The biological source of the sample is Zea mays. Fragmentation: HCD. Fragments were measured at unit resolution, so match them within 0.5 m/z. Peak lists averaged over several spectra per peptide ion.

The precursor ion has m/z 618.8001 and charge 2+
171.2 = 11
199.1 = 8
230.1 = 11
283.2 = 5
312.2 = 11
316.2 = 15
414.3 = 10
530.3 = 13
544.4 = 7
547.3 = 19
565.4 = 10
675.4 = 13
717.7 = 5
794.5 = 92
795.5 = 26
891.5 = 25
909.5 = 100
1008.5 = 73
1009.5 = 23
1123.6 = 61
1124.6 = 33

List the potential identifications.
IDVDTPFGNMK (confidence 99%)

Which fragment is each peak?
y8 at 909.5, y7 at 794.5, y9 at 1008.5, y10 at 1123.6, y10 isotope at 1124.6, y7 isotope at 795.5, y8-H2O at 891.5, y9 isotope at 1009.5, y6-H2O at 675.4, b5 at 544.4

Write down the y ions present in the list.
y7, y8, y9 and y10.

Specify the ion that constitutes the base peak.
m/z 909.5 = y8; the last 8 residues (DTPFGNMK), charge 1+.

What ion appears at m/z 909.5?
The ion y8 accounts for m/z 909.5: the last 8 residues (DTPFGNMK), charge 1+.